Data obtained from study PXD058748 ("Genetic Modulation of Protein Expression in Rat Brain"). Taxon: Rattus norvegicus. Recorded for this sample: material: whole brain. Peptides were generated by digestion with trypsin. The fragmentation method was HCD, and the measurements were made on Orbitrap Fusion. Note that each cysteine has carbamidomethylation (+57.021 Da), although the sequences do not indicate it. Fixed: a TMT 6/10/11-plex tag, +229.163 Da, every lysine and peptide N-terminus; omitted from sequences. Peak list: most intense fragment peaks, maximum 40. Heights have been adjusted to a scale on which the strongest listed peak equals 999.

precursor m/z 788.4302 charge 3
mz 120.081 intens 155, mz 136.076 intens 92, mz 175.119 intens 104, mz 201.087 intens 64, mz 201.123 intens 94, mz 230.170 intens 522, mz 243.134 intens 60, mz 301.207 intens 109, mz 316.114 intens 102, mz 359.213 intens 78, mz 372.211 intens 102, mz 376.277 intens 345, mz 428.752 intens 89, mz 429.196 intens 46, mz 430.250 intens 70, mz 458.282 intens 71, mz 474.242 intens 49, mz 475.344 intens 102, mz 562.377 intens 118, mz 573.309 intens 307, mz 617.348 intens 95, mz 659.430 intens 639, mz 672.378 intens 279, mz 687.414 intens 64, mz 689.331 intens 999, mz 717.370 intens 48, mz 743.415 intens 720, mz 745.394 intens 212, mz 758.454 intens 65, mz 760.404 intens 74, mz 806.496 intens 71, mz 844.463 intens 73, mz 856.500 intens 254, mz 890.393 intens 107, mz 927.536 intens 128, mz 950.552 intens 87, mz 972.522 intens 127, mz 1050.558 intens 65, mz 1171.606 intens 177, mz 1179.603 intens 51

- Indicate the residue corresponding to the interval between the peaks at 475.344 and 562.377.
  The step is 87.033; serine (S) has residue mass 87.032 and matches it.

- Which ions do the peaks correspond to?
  [(376.277, "y1"), (475.344, "y2"), (562.377, "y3"), (659.430, "y4"), (806.496, "y5"), (950.552, "y7"), (359.213, "b1"), (458.282, "b2"), (573.309, "b3"), (672.378, "b4"), (743.415, "b5"), (856.500, "b6"), (927.536, "b7"), (1171.606, "b9"), (745.394, "y12-H2O++"), (201.087, "internal AE"), (243.134, "internal LE"), (316.114, "internal AED"), (429.196, "internal LAED"), (120.081, "imm. F"), (230.170, "whole tag")]

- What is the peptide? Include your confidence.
  EVDVALAEDLEGSFPSVK
Match probability: 99%
Other possibilities: none in contention

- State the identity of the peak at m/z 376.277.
  The signal at m/z 376.277 is annotated y1: the last residue (K), charge 1+.

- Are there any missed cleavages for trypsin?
  No missed sites.

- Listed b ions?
  b1, b2, b3, b4, b5, b6, b7 and b9.

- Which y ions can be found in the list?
  y1, y2, y3, y4, y5 and y7.